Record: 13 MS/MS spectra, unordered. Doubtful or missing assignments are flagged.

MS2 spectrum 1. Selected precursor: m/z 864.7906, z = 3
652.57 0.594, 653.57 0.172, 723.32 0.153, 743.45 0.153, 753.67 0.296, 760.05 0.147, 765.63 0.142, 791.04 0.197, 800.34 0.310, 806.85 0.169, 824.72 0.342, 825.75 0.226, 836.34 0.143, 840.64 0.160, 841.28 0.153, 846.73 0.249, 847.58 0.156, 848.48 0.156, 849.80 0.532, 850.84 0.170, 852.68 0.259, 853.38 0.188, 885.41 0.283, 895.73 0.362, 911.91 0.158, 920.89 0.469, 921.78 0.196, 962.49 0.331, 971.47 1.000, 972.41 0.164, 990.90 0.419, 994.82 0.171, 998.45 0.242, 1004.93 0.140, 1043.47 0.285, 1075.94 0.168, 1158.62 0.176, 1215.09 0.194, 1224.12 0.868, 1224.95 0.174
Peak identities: 652.57 (y6), 753.67 (y7), 824.72 (y8), 895.73 (y9), 994.82 (y10), 800.34 (b15(2+)), 849.80 (b16(2+)), 885.41 (b17(2+)), 920.89 (b18(2+)), 971.47 (b19(2+)), 1043.47 (b21(2+)), 1224.12 (b24(2+)), 840.64 (b16-H2O(2+)), 911.91 (b18-H2O(2+)), 990.90 (b20-H2O(2+)), 653.57 (y6 M+1), 825.75 (y8 M+1)
Top candidate: TLTTSAGNSFKYDVLVAATGSTFIK
Confidence: probable
Share of listed intensity explained: 61%
Measured neutral mass: 2591.350 Da

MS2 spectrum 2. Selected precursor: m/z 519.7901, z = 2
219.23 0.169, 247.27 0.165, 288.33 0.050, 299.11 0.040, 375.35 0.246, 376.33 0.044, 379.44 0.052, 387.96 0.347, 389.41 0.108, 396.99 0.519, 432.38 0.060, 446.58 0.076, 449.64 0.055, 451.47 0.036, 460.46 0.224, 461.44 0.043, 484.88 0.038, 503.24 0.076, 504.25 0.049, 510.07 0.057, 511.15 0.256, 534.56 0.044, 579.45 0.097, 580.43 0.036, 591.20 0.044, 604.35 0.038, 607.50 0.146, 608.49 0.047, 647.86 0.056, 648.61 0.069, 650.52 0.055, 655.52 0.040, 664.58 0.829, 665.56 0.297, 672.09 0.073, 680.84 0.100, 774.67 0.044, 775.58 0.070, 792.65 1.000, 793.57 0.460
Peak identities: 288.33 (y2), 389.41 (y3), 460.46 (y4), 607.50 (y5), 664.58 (y6), 792.65 (y7), 396.99 (y7(2+)), 446.58 (y8(2+)), 247.27 (b2), 375.35 (b3), 432.38 (b4), 579.45 (b5), 650.52 (b6), 774.67 (y7-H2O), 775.58 (y7-NH3), 387.96 (y7-H2O(2+)), 219.23 (a2), 511.15 (precursor-H2O(2+)), 376.33 (b3 M+1), 461.44 (y4 M+1), 580.43 (b5 M+1), 608.49 (y5 M+1), 665.56 (y6 M+1), 793.57 (y7 M+1)
Top candidate: FVQGFATLR
Confidence: confident
Share of listed intensity explained: 86%
Measured neutral mass: 1037.566 Da

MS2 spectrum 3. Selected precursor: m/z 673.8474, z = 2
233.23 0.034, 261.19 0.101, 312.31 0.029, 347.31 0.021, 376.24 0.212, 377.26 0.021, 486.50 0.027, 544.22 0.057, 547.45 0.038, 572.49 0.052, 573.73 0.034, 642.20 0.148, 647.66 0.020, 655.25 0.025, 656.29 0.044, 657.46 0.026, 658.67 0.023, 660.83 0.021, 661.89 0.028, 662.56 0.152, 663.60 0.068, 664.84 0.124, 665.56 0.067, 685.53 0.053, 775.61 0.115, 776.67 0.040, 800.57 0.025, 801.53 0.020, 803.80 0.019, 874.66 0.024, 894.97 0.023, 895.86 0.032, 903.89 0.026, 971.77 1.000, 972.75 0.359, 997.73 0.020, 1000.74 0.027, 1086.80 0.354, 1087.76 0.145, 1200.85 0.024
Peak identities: 347.31 (y3), 547.45 (y5), 662.56 (y6), 775.61 (y7), 874.66 (y8), 971.77 (y9), 486.50 (y9(2+)), 1086.80 (y10), 261.19 (b2), 376.24 (b3), 572.49 (b5), 685.53 (b6), 800.57 (b7), 1000.74 (b9), 1200.85 (b11), 233.23 (a2), 664.84 (precursor-H2O(2+)), 377.26 (b3 M+1), 663.60 (y6 M+1), 776.67 (y7 M+1), 972.75 (y9 M+1), 1087.76 (y10 M+1)
Top candidate: M[+15.9949]LDPVIDSIAEK
Confidence: confident
Share of listed intensity explained: 82%
Measured neutral mass: 1345.680 Da

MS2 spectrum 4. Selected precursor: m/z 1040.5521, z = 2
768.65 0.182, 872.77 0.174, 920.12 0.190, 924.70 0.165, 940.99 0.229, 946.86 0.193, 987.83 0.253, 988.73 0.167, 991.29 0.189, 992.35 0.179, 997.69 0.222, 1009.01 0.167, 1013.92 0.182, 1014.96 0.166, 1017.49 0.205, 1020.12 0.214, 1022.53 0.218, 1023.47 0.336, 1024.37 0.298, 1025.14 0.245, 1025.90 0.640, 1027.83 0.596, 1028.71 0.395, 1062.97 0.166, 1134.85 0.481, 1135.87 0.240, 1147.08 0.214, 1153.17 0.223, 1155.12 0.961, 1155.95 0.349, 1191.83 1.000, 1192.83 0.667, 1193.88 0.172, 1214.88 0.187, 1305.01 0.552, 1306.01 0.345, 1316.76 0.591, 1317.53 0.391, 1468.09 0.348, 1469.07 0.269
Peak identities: 768.65 (y6), 924.70 (y8), 1134.85 (y10), 1191.83 (y11), 1305.01 (y12), 1468.09 (y13), 946.86 (b9), 872.77 (b8-NH3), 1135.87 (y10 M+1), 1192.83 (y11 M+1), 1306.01 (y12 M+1), 1469.07 (y13 M+1)
Top candidate: SIQNGLYLGPLGVLEFM[+15.9949]GR
Confidence: probable
Share of listed intensity explained: 36%
Source protein: Uncharacterized protein (SELMODRAFT_270821, D8RFZ3)
Measured neutral mass: 2079.090 Da

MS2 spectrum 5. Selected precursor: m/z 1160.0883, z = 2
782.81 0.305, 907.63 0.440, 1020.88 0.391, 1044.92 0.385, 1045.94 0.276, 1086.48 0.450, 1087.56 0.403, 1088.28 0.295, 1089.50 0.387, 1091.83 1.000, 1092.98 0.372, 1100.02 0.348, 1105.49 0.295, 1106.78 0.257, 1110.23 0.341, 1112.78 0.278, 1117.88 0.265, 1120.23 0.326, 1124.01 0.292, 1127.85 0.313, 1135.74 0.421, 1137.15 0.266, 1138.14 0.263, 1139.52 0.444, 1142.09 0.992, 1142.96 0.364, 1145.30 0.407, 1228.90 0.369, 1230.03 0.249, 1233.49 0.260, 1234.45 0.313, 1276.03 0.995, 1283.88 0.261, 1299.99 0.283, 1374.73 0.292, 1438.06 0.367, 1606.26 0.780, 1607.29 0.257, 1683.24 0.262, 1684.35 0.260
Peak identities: 907.63 (y8), 1020.88 (y9), 1091.83 (y10), 1276.03 (y12), 1228.90 (b12), 1299.99 (b13), 1044.92 (b10 or y20-H2O(2+)), 1092.98 (y10 M+1), 1230.03 (b12 M+1)
Top candidate: VNDDASEEAILAALDQIGLFSK
Confidence: possible
Measured neutral mass: 2318.162 Da

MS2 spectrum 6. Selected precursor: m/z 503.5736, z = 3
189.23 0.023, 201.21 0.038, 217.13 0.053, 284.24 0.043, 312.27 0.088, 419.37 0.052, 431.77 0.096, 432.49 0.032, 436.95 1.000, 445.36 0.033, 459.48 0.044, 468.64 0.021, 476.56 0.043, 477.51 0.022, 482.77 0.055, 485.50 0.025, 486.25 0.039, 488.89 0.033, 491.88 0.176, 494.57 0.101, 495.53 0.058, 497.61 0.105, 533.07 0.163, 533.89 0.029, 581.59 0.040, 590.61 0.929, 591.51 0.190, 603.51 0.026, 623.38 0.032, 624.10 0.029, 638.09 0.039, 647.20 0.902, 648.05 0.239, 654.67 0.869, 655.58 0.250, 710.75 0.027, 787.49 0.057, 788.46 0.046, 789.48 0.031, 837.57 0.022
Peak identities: 419.37 (y3), 533.07 (y9(2+)), 590.61 (y10(2+)), 647.20 (y11(2+)), 431.77 (y11(3+)), 217.13 (b2), 445.36 (b4), 312.27 (b3-H2O), 189.23 (a2), 497.61 (precursor-H2O(3+))
Top candidate: DTIDFKPDTGPM[+15.9949]R
Confidence: confident
Share of listed intensity explained: 40%
Measured neutral mass: 1507.699 Da

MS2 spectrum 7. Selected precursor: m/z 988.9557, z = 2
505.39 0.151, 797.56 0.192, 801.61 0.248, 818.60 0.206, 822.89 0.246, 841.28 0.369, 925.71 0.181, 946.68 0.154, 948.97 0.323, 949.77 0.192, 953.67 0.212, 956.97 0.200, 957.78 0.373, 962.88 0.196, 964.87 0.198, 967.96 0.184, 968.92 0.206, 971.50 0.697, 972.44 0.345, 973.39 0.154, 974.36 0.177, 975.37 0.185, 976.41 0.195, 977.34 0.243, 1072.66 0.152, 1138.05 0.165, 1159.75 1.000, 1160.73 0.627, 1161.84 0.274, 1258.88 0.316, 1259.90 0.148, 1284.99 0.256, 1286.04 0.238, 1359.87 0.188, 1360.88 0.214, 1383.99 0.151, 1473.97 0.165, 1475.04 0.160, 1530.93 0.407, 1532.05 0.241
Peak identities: 505.39 (y5), 797.56 (y7), 925.71 (y8), 1072.66 (y9), 1159.75 (y10), 1258.88 (y11), 1359.87 (y12), 1473.97 (y13), 1530.93 (y14), 822.89 (y15(2+)), 818.60 (b8), 801.61 (b8-NH3), 1160.73 (y10 M+1), 1259.90 (y11 M+1), 1475.04 (y13 M+1), 1532.05 (y14 M+1)
Top candidate: FADIGNTVSM[+15.9949]QYEGGPFK
Confidence: confident
Share of listed intensity explained: 44%
Source protein: Uridine 5'-monophosphate synthase (SELMODRAFT_269777, D8T6P1)
Measured neutral mass: 1975.897 Da

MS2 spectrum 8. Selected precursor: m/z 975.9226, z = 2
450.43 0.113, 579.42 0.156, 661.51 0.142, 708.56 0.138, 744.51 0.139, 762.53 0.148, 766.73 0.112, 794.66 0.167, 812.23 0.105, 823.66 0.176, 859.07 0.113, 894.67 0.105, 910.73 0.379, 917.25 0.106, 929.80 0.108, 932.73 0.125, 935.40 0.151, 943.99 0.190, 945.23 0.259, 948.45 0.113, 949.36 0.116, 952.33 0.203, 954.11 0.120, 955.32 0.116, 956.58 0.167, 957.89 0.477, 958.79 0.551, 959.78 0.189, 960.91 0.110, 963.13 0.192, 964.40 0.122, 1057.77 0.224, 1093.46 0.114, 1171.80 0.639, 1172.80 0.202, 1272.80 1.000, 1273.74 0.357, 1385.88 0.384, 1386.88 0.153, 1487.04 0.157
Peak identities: 450.43 (y3), 579.42 (y4), 708.56 (y5), 823.66 (y6), 910.73 (y7), 1057.77 (y8), 1171.80 (y9), 1272.80 (y10), 1385.88 (y11), 1487.04 (y12), 794.66 (y13(2+)), 859.07 (y14(2+)), 932.73 (y15(2+)), 894.67 (b8), 661.51 (b6-H2O), 762.53 (b7-H2O), 1172.80 (y9 M+1), 1273.74 (y10 M+1), 1386.88 (y11 M+1)
Top candidate: SFETTLTNM[+15.9949]SDEEFQR
Confidence: confident
Share of listed intensity explained: 56%
Measured neutral mass: 1949.831 Da

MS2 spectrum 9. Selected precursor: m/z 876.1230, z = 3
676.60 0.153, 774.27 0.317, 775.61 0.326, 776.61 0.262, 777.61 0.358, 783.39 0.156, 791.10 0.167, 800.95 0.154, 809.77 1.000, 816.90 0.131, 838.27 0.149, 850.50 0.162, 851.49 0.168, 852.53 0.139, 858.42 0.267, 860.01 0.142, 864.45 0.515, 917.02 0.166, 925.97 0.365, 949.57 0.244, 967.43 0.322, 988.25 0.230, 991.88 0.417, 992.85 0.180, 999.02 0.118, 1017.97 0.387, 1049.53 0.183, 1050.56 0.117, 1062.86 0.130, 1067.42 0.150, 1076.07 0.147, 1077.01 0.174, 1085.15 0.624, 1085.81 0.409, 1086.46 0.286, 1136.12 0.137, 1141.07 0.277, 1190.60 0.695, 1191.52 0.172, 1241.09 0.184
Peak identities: 676.60 (y6), 777.61 (y7), 991.88 (y9), 1062.86 (y10), 1190.60 (b25(2+)), 1241.09 (b26(2+)), 774.27 (b17-H2O(2+)), 967.43 (b21-H2O(2+)), 1017.97 (b22-H2O(2+)), 809.77 (b18-H2O(2+) or y17-H2O(2+)), 992.85 (y9 M+1)
Top candidate: LVGALSYTADSGDAAATAITTTDLVTK
Confidence: possible
Measured neutral mass: 2625.347 Da

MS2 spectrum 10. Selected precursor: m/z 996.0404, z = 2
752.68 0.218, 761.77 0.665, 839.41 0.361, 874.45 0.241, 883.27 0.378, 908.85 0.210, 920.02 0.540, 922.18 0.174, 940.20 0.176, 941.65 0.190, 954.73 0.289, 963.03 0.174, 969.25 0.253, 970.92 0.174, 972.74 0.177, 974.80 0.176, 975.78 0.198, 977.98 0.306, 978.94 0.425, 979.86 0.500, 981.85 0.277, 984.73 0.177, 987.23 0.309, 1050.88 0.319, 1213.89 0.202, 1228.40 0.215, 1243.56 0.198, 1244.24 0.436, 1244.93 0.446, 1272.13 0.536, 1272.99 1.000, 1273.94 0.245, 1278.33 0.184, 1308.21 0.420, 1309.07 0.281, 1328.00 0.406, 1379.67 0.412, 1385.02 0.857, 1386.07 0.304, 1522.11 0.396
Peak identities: 908.85 (y8), 979.86 (y9), 1050.88 (y10), 1213.89 (y11), 1328.00 (y12), 1385.02 (y13), 1522.11 (y14), 761.77 (y14(2+)), 883.27 (y17(2+)), 941.65 (b9), 752.68 (y14-H2O(2+)), 874.45 (y17-H2O(2+)), 984.73 (a10), 987.23 (precursor-H2O(2+)), 1386.07 (y13 M+1)
Top candidate: LLSGVHGNYAASLYVTAVR
Confidence: confident
Share of listed intensity explained: 40%
Measured neutral mass: 1990.066 Da

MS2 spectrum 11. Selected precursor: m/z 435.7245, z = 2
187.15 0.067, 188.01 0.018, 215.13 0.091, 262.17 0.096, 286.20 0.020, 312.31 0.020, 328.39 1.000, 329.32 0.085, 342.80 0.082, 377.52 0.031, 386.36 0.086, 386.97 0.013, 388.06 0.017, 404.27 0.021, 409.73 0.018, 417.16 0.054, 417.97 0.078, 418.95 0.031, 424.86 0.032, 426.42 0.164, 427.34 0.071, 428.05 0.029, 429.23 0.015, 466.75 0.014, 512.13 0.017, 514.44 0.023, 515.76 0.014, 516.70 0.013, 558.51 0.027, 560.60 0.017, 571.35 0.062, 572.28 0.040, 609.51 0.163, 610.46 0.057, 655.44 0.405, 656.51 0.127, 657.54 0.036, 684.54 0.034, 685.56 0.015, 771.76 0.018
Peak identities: 262.17 (y2), 514.44 (y4), 571.35 (y5), 684.54 (y6), 342.80 (y6(2+)), 386.36 (y7(2+)), 187.15 (b2), 609.51 (b6), 610.46 (b6 M+1), 685.56 (y6 M+1)
Top candidate: VSIGHDSR
Confidence: confident
Share of listed intensity explained: 21%
Measured neutral mass: 869.434 Da

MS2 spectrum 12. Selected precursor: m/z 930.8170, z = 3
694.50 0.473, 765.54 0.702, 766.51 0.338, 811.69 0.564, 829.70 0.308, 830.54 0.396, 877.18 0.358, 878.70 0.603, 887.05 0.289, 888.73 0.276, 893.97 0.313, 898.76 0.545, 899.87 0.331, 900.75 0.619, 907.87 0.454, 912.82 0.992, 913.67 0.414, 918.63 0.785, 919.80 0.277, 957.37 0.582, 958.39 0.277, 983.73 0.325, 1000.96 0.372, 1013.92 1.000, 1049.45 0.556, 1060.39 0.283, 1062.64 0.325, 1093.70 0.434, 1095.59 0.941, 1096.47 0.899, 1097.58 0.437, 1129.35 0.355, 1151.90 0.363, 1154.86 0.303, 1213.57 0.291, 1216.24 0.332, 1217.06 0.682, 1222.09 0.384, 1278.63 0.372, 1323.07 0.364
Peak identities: 694.50 (y6), 765.54 (y7), 878.70 (y8), 1062.64 (y10), 1060.39 (y21(2+)), 830.54 (b9), 829.70 (b17(2+)), 900.75 (b19(2+)), 957.37 (b20(2+)), 1013.92 (b21(2+)), 1049.45 (b22(2+)), 1222.09 (b25(2+)), 1323.07 (b27(2+)), 887.05 (y17-H2O(2+)), 766.51 (y7 M+1)
Top candidate: IIMSAGVSAGIDSNLEVAALLADETMAK
Confidence: probable
Share of listed intensity explained: 38%
Measured neutral mass: 2789.429 Da

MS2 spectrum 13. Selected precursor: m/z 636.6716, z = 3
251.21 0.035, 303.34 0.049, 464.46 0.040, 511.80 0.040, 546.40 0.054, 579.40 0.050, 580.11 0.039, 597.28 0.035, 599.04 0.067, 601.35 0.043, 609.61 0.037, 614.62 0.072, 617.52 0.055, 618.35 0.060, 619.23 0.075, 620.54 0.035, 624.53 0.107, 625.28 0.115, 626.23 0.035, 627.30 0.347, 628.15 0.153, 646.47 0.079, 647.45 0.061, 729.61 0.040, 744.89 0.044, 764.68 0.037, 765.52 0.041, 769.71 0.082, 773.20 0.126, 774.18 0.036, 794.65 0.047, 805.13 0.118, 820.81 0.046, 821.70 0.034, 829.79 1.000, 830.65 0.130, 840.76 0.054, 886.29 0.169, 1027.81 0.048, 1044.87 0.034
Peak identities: 303.34 (y2), 614.62 (y5), 729.61 (y6), 646.47 (y11(2+)), 773.20 (y14(2+)), 829.79 (y15(2+)), 886.29 (y16(2+)), 251.21 (b2), 617.52 (b6)
Top candidate: HILGPVFTANEDPVDKR
Confidence: confident
Share of listed intensity explained: 43%
Measured neutral mass: 1906.993 Da

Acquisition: Sample: Selaginella moellendorffii. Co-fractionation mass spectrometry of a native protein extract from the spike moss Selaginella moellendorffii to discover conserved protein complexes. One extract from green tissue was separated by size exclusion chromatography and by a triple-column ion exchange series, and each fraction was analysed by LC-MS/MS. Proteolysis: trypsin. Instrument for these spectra: Orbitrap Fusion Lumos. Fragment m/z values are accurate only to about 0.5.